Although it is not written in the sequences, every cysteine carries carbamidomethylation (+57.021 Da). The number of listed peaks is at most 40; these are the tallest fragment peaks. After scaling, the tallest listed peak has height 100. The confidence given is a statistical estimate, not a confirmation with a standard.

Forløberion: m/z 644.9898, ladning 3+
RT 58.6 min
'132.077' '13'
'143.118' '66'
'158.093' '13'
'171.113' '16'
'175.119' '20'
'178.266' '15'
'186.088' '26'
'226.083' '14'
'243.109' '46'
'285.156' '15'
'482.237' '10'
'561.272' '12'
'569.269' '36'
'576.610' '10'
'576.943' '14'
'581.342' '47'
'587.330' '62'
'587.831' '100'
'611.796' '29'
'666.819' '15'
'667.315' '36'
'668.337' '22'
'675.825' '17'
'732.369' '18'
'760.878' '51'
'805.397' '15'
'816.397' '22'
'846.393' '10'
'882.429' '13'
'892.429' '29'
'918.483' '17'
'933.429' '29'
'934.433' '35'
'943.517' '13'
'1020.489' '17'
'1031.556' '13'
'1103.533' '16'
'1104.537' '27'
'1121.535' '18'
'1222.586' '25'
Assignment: GINQGLQTTQSHVSSGYR - 0.99
Formula: C80H129N27O29; Monoisotopic mass: 1931.9450 Da; Share of listed intensity explained: 58%; Bonds covered: 14 of 17; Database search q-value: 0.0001; Protein match: Flagellin (flaCch2, Q2KCF0); Location: 19-36; Organism: Rhizobium etli; Measured neutral mass: 1931.948 Da
Assigned peaks:
'132.077' '13' "?"
'143.118' '66' "a_2+"
'158.093' '13' "y_1-NH3+"
'171.113' '16' "b_2+"
'175.119' '20' "y_1+"
'178.266' '15' "?"
'186.088' '26' "internal QG"
'226.083' '14' "?"
'243.109' '46' "internal NQ"
'285.156' '15' "b_3+"
'482.237' '10' "y_4+"
'561.272' '12' "y_10++"
'569.269' '36' "y_5+"
'576.610' '10' "?"
'576.943' '14' "?"
'581.342' '47' "?"
'587.330' '62' "?"
'587.831' '100' "?"
'611.796' '29' "y_11++"
'666.819' '15' "y_12-H2O++"
'667.315' '36' "y_12-NH3++"
'668.337' '22' "y_6+"
'675.825' '17' "y_12++"
'732.369' '18' "y_13++"
'760.878' '51' "y_14++"
'805.397' '15' "y_7+"
'816.397' '22' "y_15-NH3++"
'846.393' '10' "?"
'882.429' '13' "?"
'892.429' '29' "y_8+"
'918.483' '17' "?"
'933.429' '29' "?"
'934.433' '35' "?"
'943.517' '13' "?"
'1020.489' '17' "y_9+"
'1031.556' '13' "?"
'1103.533' '16' "y_10-H2O+"
'1104.537' '27' "?"
'1121.535' '18' "y_10+"
'1222.586' '25' "y_11+"

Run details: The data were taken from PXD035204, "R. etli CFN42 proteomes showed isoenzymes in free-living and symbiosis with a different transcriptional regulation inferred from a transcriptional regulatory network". Taxon: Rhizobium etli CFN 42. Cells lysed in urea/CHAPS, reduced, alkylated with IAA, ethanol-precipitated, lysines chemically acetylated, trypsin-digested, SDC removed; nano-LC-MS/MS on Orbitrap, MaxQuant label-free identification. Sample details: strain: CFN42; material: free-living cells; setting: free-living culture; time: 6 h growth; medium: minimal medium with ammonium chloride and succinate. Digestion enzyme: trypsin. Which instrument and fragmentation? LTQ and HCD.